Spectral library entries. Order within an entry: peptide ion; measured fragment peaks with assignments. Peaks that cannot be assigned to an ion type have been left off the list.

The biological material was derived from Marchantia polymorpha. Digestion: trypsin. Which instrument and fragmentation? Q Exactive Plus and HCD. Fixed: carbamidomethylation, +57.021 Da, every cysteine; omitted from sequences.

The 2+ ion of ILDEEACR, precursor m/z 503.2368
[
102.055 ... 2 (imm. E)
158.092 ... 2 (y1-17)
175.119 ... 8 (y1)
199.180 ... 58 (a2)
201.124 ... 2 (int(LD-28))
227.175 ... 17 (b2)
229.118 ... 3 (int(LD))
245.076 ... 2 (int(DE))
318.123 ... 4 (y2-17)
335.149 ... 2 (y2)
342.201 ... 4 (b3)
358.159 ... 2 (int(LDE))
374.119 ... 2 (int(DEE))
389.160 ... 3 (y3-17)
406.186 ... 14 (y3)
445.157 ... 1 (int(DEEA))
517.217 ... 2 (y4-18)
535.228 ... 14 (y4)
646.258 ... 3 (y5-18)
664.270 ... 26 (y5)
761.287 ... 2 (y6-18)
762.266 ... 3 (y6-17)
779.297 ... 100 (y6)
892.380 ... 31 (y7)
]
P(correct): 0.99

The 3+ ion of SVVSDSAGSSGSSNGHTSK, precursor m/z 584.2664
[
129.102 ... 9 (y1-18)
147.113 ... 7 (y1)
159.113 ... 100 (a2)
187.107 ... 61 (b2)
203.065 ... 6 (int(SD))
234.145 ... 4 (y2)
272.087 ... 5 (int(SDS-18))
286.175 ... 6 (b3)
290.098 ... 5 (int(SDS))
335.191 ... 7 (y3)
553.251 ... 8 (y12(2+))
588.767 ... 7 (y13(2+))
632.278 ... 8 (y14(2+))
681.273 ... 4 (y15-17(2+))
689.791 ... 4 (y15(2+))
724.303 ... 5 (y16-18(2+))
724.807 ... 5 (y16-17(2+))
730.345 ... 4 (y7)
733.306 ... 16 (y16(2+))
773.840 ... 6 (y17-18(2+))
782.844 ... 11 (y17(2+))
874.396 ... 10 (y9)
961.428 ... 11 (y10)
1048.454 ... 7 (y11)
1105.487 ... 18 (y12)
1176.512 ... 4 (y13)
]
P(correct): 0.99